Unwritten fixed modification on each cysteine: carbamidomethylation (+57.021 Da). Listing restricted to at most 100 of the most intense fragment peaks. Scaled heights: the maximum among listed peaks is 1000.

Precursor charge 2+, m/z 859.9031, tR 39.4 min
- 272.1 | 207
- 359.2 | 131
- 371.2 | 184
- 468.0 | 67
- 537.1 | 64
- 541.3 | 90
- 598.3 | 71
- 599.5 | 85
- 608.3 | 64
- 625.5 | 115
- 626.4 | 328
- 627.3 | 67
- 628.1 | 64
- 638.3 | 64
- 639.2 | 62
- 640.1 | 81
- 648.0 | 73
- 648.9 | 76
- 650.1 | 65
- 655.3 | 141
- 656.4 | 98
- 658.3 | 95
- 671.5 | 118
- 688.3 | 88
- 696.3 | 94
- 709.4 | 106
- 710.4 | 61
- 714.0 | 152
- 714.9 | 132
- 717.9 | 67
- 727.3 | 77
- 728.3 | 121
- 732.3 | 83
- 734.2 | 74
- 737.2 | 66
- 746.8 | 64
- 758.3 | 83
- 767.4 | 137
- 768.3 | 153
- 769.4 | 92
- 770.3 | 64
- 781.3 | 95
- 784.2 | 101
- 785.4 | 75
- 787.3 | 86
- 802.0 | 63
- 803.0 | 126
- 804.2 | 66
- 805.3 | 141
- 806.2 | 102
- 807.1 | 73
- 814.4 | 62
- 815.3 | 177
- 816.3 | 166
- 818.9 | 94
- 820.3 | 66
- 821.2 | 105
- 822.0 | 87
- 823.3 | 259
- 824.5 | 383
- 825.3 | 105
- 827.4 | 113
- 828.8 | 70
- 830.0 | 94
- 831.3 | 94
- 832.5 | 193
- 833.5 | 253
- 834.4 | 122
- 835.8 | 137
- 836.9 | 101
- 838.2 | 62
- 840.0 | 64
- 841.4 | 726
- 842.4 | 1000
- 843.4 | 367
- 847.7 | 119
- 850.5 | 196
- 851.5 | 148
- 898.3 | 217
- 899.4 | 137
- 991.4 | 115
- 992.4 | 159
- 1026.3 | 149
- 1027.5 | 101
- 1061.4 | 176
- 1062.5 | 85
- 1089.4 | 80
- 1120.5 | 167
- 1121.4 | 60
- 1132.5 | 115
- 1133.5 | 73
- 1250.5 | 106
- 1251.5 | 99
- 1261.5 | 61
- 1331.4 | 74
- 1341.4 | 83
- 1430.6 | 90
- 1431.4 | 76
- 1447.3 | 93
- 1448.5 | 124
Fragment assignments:
y2: 272.1
y3: 371.2
y5: 541.3
y6-NH3: 638.3
b7-H2O: 640.1
y6: 655.3
b7: 658.3
y7: 784.2
b8: 821.2
y8: 898.3
y8 isotope: 899.4
y9: 1061.4
y9 isotope: 1062.5
y10: 1132.5
y10 isotope: 1133.5
y11: 1261.5
b13-NH3: 1331.4
b14-NH3: 1430.6
b14-NH3 isotope: 1431.4
Likeliest peptide: SPTGDEAYNENGLVPR
P(correct): 99%
Modified residues: none; Precursor error: +0.5 ppm; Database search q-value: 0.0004; Observed mass: 1717.792 Da

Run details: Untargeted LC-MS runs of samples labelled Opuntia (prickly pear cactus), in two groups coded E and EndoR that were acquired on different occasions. Enzymatic digestion was performed using trypsin. Fragmentation | CID. Expect fragment mass errors of up to 0.5 m/z.